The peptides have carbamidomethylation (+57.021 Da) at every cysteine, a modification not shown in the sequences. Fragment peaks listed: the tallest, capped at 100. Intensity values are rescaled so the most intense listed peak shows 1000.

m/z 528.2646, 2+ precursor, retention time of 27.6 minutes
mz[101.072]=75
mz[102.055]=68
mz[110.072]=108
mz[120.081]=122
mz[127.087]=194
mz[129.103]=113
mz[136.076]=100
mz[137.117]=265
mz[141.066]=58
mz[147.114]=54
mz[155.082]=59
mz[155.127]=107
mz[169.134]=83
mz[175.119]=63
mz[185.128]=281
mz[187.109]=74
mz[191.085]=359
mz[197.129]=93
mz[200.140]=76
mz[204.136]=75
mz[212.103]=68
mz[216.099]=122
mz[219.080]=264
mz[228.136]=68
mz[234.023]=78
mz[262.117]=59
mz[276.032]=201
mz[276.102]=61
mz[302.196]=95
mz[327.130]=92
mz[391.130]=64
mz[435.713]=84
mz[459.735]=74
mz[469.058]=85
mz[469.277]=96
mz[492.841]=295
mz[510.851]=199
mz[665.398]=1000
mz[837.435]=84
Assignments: {"y1 +R(+10)": 185.128, "y4 +ANV": 469.277, "y6 +PV": 665.398, "b2 +M(ox)A": 219.080, "b3 +G": 276.102, "b4 +D": 391.130, "b2-CH4SO": 155.082, "b3-CH4SO": 212.103, "b4-CH4SO": 327.130, "a2": 191.085, "PV-CO internal": 169.134, "PV internal": 197.129}
Possible peptides: {"M(ox)AGDPVANVR(+10)": "99%"}
Mods: oxidation on M1 and a heavy SILAC label on R10
Formula: C36[13C]6H72N10[15N]4O15S
Mass error: +3.9 ppm
Intensity explained: 46%
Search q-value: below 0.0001
Protein: Serine/threonine-protein phosphatase 2A 65 kDa regulatory subunit A alpha isoform (PPP2R1A, P30153)
Position in protein: 528-537
Observed mass: 1054.515 Da

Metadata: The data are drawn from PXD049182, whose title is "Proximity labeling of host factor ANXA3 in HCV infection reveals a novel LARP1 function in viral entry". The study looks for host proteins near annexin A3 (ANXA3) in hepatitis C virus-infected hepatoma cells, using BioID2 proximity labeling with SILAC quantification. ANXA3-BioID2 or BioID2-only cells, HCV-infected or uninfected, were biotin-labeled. Experimental condition: organism: Homo sapiens; hepatitis C virus; strain: Huh7.5; material: cell lysate streptavidin pull-down; extract: biotinylated proteins, streptavidin enrichment, in-gel trypsin digest. Enzyme: trypsin. Spectra from Q Exactive, fragmentation method HCD.